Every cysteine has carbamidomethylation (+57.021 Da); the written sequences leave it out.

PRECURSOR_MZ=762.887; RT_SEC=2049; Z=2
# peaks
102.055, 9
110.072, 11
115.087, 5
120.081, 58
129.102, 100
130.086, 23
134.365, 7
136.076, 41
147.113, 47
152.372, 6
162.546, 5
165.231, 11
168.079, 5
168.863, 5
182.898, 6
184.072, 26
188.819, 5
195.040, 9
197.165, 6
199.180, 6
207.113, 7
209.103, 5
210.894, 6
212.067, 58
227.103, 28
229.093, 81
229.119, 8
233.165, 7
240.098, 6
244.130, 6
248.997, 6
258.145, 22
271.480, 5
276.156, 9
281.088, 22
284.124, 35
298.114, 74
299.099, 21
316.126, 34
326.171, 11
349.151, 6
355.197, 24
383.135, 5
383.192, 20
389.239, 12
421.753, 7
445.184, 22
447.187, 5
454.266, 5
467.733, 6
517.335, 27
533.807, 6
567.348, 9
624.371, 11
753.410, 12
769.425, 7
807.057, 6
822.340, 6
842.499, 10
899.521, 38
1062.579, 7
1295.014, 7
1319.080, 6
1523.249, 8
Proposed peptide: NNSFYGPEVKIEK
Match confidence: 99%
Formula: C69H105N17O22 | Calculated monoisotopic mass: 1523.7620 Da | Explained intensity: 74% | Backbone bonds with an ion: 9 of 12 | Species: Mus musculus | Neutral mass: 1523.759 Da
Annotated peaks: y1 147.113 | y2 276.156 | y3 389.239 | y4 517.335 | y7 842.499 | y7^2+ 421.753 | y8 899.521 | y9 1062.579 | b2 229.093 | b3 316.126 | y1-H2O 129.102 | y1-NH3 130.086 | y2-H2O 258.145 | b2-NH3 212.067 | b3-H2O 298.114 | b3-NH3 299.099 | b4-H2O 445.184 | PE internal 227.103 | EV internal 229.119 | GPE internal 284.124 | PEV internal 326.171 | NSF internal 349.151 | GPEV internal 383.192 | YGPE internal 447.187 | PEVK internal 454.266 | PEVKI internal 567.348 | E immonium 102.055 | F immonium 120.081 | Y immonium 136.076

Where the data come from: Organism of origin: Mus musculus. Sample details: fraction: SAX fraction pH 3. The protease here was trypsin. Fragmentation method: HCD.